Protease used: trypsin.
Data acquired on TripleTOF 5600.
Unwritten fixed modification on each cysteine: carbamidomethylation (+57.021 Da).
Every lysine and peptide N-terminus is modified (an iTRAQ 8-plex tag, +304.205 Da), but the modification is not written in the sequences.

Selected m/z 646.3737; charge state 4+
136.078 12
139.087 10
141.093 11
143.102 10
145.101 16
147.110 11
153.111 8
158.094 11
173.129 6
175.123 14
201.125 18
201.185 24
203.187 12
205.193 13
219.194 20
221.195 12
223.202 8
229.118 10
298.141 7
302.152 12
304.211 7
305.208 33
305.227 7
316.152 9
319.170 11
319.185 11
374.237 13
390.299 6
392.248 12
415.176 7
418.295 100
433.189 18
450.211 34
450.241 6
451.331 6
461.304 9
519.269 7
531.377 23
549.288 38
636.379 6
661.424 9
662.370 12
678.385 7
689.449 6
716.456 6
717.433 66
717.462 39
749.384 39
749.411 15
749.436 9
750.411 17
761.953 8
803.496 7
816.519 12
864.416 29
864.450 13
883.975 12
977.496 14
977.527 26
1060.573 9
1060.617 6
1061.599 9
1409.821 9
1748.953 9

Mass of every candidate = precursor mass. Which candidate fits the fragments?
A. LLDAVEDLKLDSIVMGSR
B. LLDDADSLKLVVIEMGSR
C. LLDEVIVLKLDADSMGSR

A.

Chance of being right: 0.99
Peak identities:
- y3 +GSR, 319.170
- y4 +M, 450.211
- y5 +V, 549.288
- y6 +I, 662.370
- y7 +S, 749.384
- y8 +D, 864.416
- y9 +L, 977.496
- y10 +K, 1409.821
- y11 2+ +L, 761.953
- y13 2+ +ED, 883.975
- b1 +L, 418.295
- b2 +L, 531.377
- b4 +DA, 717.433
- b5 +V, 816.519
- b7 +ED, 1060.573
- b9 2+ +LK, 803.496
- y1-NH3, 158.094
- y4-NH3, 433.189
- y13-H2O, 1748.953
- a1, 390.299
- a4, 689.449
- internal LD, 229.118